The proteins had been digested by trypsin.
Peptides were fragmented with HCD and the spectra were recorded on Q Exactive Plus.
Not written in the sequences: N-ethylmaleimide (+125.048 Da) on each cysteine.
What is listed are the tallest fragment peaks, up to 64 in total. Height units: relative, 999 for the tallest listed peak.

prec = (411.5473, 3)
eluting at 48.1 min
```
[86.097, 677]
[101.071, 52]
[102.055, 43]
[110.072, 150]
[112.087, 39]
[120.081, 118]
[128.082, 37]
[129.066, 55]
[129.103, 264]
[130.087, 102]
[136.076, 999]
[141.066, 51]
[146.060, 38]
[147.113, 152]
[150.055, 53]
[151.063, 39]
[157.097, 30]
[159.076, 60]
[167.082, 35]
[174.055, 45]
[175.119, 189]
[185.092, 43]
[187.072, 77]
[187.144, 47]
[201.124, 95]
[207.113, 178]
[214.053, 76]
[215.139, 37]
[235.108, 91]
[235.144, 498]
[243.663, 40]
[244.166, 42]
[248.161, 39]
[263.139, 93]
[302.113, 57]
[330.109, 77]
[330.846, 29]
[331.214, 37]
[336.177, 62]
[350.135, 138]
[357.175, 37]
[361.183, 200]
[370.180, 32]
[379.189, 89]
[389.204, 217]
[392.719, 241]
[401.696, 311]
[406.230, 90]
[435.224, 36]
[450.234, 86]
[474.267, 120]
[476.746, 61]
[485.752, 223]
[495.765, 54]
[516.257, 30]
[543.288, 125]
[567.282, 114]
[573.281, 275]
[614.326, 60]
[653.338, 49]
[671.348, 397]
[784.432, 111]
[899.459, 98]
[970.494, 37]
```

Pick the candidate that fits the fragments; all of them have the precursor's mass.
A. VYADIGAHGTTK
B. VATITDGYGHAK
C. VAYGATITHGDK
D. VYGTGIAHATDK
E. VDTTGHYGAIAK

A. Matching b and y ions: 15 for A, 2 for B, 4 for C, 5 for D and 2 for E.

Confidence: 99%
Peaks accounted for:
86.097	Imm-L/I
101.071	internal GA-CO
110.072	Imm-H
129.066	internal GA
129.103	y1-H2O
130.087	y1-NH3
136.076	Imm-Y
141.066	internal GT-H2O
147.113	y1
159.076	internal GT
187.072	internal AD
207.113	internal YA-CO
235.108	internal YA
235.144	a2
248.161	y2
263.139	b2
336.177	y7 2+
350.135	internal YAD
357.175	internal ADIG
389.204	y4-NH3
392.719	y8 2+
406.230	y4
450.234	y9 2+
476.746	y10-H2O 2+
485.752	y10 2+
543.288	y5
567.282	y11 2+
614.326	y6
653.338	y7-H2O
671.348	y7
784.432	y8
899.459	y9
970.494	y10